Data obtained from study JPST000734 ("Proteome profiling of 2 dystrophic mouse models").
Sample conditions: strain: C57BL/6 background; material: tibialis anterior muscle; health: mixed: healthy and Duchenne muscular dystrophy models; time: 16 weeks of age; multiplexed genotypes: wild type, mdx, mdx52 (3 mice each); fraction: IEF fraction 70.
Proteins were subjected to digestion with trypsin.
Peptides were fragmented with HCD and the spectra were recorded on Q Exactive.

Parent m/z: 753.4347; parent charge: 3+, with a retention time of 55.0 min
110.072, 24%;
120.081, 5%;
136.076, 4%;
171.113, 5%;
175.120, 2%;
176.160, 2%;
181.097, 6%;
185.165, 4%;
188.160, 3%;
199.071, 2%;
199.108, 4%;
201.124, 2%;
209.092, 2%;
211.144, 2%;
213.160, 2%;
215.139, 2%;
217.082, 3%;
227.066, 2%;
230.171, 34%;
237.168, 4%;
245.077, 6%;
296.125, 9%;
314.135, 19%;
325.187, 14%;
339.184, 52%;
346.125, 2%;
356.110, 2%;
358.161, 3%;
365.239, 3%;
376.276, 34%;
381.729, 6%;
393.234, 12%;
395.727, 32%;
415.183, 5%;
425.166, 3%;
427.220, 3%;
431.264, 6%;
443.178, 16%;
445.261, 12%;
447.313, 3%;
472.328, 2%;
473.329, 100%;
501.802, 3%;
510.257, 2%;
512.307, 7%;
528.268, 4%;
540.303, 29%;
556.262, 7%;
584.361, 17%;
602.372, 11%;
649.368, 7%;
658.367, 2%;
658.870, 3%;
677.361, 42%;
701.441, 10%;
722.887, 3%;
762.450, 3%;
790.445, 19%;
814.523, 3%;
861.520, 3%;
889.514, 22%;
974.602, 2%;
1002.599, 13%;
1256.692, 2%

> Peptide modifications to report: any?
The answer is yes: a TMT 6/10/11-plex tag on the N-terminus and a TMT 6/10/11-plex tag on K15.

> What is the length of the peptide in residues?
Residue count: 15.

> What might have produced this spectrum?
1) (tmt)-YFHLVLPTDELVEPK(tmt), probability 99%

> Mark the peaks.
473.329 y2
339.184 b3++
677.361 b3
230.171 cleaved tag
376.276 y1
395.727 b4++
540.303 b2
110.072 imm(H)
889.514 b5
314.135 internal-PTD
790.445 b4
584.361 y3-H2O
443.178 internal-PTDE
1002.599 b6
445.261 b5++
393.234 b1
602.372 y3
701.441 y4
296.125 internal-PTD-H2O
649.368 a3
512.307 a2
556.262 internal-PTDEL
245.077 internal-DE
181.097 internal-PT-H2O
171.113 internal-PT-CO
120.081 imm(F)
136.076 imm(Y)
185.165 internal-LV-CO
199.108 internal-PT
237.168 y2++
217.082 internal-TD
358.161 internal-DEL
861.520 a5
365.239 a1
762.450 a4
427.220 internal-LPTD
501.802 b6++
722.887 b10++
814.523 y5
346.125 internal-TDE
227.066 internal-DE-H2O
213.160 internal-LV
199.071 internal-TD-H2O
658.367 b9++
211.144 internal-LP
1256.692 y9
974.602 a6